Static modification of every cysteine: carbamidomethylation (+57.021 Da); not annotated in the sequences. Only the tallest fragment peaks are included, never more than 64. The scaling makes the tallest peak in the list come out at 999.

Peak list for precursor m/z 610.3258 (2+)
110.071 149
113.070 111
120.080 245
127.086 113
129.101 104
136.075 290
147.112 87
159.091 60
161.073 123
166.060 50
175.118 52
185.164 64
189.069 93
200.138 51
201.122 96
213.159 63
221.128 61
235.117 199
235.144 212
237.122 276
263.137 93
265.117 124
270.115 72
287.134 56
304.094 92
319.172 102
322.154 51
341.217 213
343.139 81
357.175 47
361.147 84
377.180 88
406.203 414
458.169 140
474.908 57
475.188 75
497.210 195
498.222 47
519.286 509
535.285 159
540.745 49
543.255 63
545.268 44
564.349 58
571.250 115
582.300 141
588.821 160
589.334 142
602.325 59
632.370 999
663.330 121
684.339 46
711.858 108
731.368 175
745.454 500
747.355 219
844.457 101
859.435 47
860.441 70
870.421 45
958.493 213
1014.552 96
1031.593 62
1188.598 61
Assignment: GMDK(+43.01)ILLSSGR (90%)
Modifications: carbamylation on K4 | Formula: C50H90N16O17S | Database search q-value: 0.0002 | From protein: T-complex protein 1 subunit beta (CCT2, P78371) | Location: 47-57 | Taxon: Homo sapiens | Precursor neutral mass: 1218.637 Da | Order taken from the database: G1-M2, S9-G10
Fragment annotation:
110.071 149 n/a
113.070 111 n/a
120.080 245 n/a
127.086 113 n/a
129.101 104 n/a
136.075 290 n/a
147.112 87 n/a
159.091 60 n/a
161.073 123 a2
166.060 50 n/a
175.118 52 y1
185.164 64 n/a
189.069 93 b2
200.138 51 n/a
201.122 96 n/a
213.159 63 n/a
221.128 61 n/a
235.117 199 n/a
235.144 212 n/a
237.122 276 n/a
263.137 93 n/a
265.117 124 n/a
270.115 72 n/a
287.134 56 n/a
304.094 92 b3
319.172 102 y3
322.154 51 n/a
341.217 213 n/a
343.139 81 n/a
357.175 47 n/a
361.147 84 n/a
377.180 88 n/a
406.203 414 y4
458.169 140 b4-NH3
474.908 57 n/a
475.188 75 n/a
497.210 195 n/a
498.222 47 n/a
519.286 509 y5
535.285 159 n/a
540.745 49 n/a
543.255 63 n/a
545.268 44 n/a
564.349 58 n/a
571.250 115 b5-NH3
582.300 141 n/a
588.821 160 n/a
589.334 142 n/a
602.325 59 n/a
632.370 999 y6
663.330 121 n/a
684.339 46 b6-NH3
711.858 108 n/a
731.368 175 n/a
745.454 500 y7
747.355 219 n/a
844.457 101 n/a
859.435 47 n/a
860.441 70 n/a
870.421 45 n/a
958.493 213 n/a
1014.552 96 y9-NH3
1031.593 62 n/a
1188.598 61 n/a

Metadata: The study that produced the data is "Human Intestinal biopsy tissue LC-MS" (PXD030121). This sample is of Homo sapiens origin. Sample details: material: colon biopsy tissue; clinical group: severe ulcerative colitis; treatment: none (no infliximab history). Protein cleavage by trypsin. Fragmentation by HCD; spectra measured on Orbitrap Exploris 480.